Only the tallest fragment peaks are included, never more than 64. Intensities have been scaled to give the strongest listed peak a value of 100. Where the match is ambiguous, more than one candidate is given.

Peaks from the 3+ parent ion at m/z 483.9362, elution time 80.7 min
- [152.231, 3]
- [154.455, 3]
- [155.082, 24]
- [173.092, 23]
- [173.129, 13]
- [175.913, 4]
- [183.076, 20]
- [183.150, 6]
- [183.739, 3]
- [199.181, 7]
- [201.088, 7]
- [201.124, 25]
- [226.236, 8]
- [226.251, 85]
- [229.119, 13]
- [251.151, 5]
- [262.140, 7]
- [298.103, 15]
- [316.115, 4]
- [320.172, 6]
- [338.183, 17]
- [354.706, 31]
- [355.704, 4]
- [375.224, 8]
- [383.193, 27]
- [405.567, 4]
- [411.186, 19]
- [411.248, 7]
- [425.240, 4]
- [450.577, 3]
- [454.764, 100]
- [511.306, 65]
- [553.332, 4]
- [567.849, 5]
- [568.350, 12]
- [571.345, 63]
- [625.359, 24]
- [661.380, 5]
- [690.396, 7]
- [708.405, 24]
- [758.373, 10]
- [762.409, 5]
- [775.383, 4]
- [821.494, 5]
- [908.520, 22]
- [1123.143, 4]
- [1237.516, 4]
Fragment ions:
| m/z | ion |
|---|---|
| 173.092 | a2 |
| 173.129 | int IS-CO |
| 183.076 | b2-H2O |
| 201.088 | b2 |
| 201.124 | int IS |
| 229.119 | int DL |
| 251.151 | int LH |
| 262.140 | y2 |
| 298.103 | b3-H2O |
| 316.115 | b3 |
| 320.172 | int SLH-H2O |
| 338.183 | int SLH |
| 354.706 | y6 2+ |
| 375.224 | y3 |
| 411.186 | b4-H2O |
| 411.248 | y7 2+ |
| 425.240 | int PVLD |
| 454.764 | y8 2+ |
| 511.306 | y9 2+ |
| 553.332 | y5-H2O |
| 567.849 | y10 2+ |
| 571.345 | y5 |
| 625.359 | y11 2+ |
| 690.396 | y6-H2O |
| 708.405 | y6 |
| 821.494 | y7 |
| 908.520 | y8 |
Candidates:
- EADLISLHPVLDK, near certain
Modified residues: none
Formula: C65H108N16O21
Calculated monoisotopic mass: 1448.7875 Da
Intensity explained: 71%
Backbone bonds with an ion: 9 of 12
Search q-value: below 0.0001

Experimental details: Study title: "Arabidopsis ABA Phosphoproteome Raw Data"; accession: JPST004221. Derived from Arabidopsis thaliana. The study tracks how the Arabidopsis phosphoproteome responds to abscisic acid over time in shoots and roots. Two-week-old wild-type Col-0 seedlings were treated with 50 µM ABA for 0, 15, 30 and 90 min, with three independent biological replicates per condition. The sample: strain: Col-0; genotype: wild type; material: shoot; treatment: abscisic acid (ABA); dose: 50 µM; time: 90 min; extract: phosphopeptide enrichment (HAMMOC). Proteolysis: trypsin. Acquisition: HCD on Q Exactive.